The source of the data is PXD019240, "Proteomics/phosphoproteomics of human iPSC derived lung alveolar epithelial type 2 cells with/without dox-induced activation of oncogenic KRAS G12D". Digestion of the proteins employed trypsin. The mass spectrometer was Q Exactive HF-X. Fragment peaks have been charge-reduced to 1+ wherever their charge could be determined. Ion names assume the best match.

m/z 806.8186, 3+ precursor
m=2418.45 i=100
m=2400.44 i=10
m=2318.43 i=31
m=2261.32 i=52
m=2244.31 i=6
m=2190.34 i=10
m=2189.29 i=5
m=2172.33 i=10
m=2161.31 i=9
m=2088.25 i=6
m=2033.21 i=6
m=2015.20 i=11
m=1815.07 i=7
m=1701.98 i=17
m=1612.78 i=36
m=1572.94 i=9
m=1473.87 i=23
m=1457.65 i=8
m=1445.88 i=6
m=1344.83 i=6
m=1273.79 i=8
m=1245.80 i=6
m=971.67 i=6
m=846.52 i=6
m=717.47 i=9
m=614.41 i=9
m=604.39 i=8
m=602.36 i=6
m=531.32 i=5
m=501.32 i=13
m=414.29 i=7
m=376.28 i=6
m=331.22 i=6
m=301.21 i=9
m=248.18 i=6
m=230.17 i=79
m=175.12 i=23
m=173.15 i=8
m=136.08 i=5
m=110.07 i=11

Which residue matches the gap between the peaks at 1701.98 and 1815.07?
The observed gap, 113.09, agrees with the residue mass of leucine or isoleucine (L/I), 113.08.

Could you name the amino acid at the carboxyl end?
Lysine, written K.

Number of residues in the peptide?
16 residues long.

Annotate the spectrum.
376.28 y1 | 604.39 y2 | 717.47 y3 | 846.52 y4 | 2088.25 y15 | 331.22 b1 | 501.32 b3 | 614.41 b4 | 971.67 b5 | 1273.79 b9 | 1344.83 b10 | 1473.87 b11 | 1572.94 b12 | 1701.98 b13 | 1815.07 b14 | 1245.80 a9 | 1445.88 a11 | 2418.45 parent | 230.17 whole tag

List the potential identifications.
[TMT6plex]-TGLIK[TMT6plex]GSGTAEVELK[Succinyl]K[TMT6plex]
How sure: 0.90
Next best: nothing close

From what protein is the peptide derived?
Pyruvate kinase PKM (PKM, P14618), residues 121 to 136.

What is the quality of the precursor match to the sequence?
Referenced to the computed m/z of 806.8189, the error is -0.4 ppm.

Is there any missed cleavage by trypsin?
The enzyme failed to cut after K5, giving a count of 1.